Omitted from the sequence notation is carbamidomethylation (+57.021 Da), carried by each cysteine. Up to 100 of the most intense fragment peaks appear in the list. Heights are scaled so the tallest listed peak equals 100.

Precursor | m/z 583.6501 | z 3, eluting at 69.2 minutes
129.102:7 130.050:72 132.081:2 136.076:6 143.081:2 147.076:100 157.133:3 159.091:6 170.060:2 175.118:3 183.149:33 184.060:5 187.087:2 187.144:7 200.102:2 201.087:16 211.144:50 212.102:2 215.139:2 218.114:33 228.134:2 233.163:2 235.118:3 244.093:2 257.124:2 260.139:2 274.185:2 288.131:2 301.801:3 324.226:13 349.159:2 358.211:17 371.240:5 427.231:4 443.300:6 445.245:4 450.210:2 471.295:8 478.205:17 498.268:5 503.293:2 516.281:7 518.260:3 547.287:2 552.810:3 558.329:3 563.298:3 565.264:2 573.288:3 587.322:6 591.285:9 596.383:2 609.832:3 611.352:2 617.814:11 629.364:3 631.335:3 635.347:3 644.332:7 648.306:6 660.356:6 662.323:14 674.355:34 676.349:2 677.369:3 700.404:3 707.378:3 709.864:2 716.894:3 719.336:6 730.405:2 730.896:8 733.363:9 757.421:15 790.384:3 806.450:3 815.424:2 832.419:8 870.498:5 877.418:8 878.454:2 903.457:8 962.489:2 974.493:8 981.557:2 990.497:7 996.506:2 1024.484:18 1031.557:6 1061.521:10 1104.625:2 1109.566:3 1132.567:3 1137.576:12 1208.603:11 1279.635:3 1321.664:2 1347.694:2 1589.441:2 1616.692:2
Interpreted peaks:
y1: 147.076
y2: 218.114
b2: 211.144
b3: 324.226
b4: 471.295
b5: 558.329
b6: 629.364
b7: 700.404
b8: 757.421
b9: 870.498
b11: 1104.625
b11^2: 552.810
b12^2: 609.832
b13: 1347.694
b13^2: 674.355
b14^2: 730.896
y1-NH3: 130.050
y2-H2O: 200.102
y2-NH3: 201.087
y9-H2O: 974.493
b6-H2O: 611.352
a2: 183.149
a4: 443.300
int. AA: 143.081
int. PH: 235.118
int. NE: 244.093
int. PHN: 349.159
int. PIF: 358.211
int. PIFS: 445.245
int. PHNE: 478.205
int. PIFSA: 516.281
int. PIFSAA: 587.322
int. PHNEI: 591.285
int. PHNEIA: 662.323
Call: IPIFSAAGLPHNEIAAQ
Assignment confidence: confident, 99%
Modifications: none | Chemical formula: C80H125N21O23 | Calculated monoisotopic mass: 1747.9257 Da | Share of listed intensity explained: 64% | Protein: Vacuolar proton pump subunit B (SMACR_06242, A0A8S8ZRD6) | Protein positions: 160-176 | Species: Sordaria macrospora | Measured neutral mass: 1747.928 Da | Order not fixed by the main ion series: I1-P2, P10-H11

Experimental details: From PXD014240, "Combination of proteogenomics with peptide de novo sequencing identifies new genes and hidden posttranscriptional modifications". Organism of origin: Sordaria macrospora. Sample conditions: strain: R19027 (wild type); genotype: wild type; genome: PRJNA391581; material: mycelium; time: 7 days; medium: BMM liquid medium; method: trypsin digestion, pH 8. The enzyme used for digestion was trypsin.